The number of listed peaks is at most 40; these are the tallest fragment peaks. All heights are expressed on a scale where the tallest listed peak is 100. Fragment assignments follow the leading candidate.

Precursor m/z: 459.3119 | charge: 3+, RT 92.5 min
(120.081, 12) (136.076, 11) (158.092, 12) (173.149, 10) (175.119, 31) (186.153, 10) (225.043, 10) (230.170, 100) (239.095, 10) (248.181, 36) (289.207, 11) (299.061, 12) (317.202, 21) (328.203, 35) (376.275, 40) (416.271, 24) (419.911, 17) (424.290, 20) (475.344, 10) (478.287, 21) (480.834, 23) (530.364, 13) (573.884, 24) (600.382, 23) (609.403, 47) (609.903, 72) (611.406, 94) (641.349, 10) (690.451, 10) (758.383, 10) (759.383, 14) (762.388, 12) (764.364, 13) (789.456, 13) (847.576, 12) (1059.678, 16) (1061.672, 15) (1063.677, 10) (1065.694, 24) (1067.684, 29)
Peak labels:
tag ion	230.170
a1	289.207
b1	317.202
y1	376.275
b2	416.271
y4(2+)	424.290
y5(2+)	480.834
y6(2+)	530.364
y4	847.576
ID: [+229.1629]-SVLGGK[+229.1629]K[+229.1629]
Confidence in the match: 95%
Precursor error: -2.1 ppm
Share of listed intensity explained: 28%
Bond coverage: 4 of 6
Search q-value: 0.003
Protein match: Myosin light chain kinase, smooth muscle (MYLK, Q15746)
Residues: 983-989
Species: Homo sapiens
Residues the ladder does not order: G4-K6

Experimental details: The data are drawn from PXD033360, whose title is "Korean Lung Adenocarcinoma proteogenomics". The sample derives from Homo sapiens. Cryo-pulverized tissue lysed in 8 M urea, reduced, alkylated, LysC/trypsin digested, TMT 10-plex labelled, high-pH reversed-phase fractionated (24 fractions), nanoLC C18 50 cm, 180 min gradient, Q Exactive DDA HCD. Conditions of this sample: material: lung tissue; clinical group: never-smoker lung adenocarcinoma without EGFR or ALK alteration; extract: tryptic peptides, high-pH reversed-phase fraction, global proteome; fraction: 5. The protease used was trypsin. Fragment spectra were generated by HCD and measured on Q Exactive.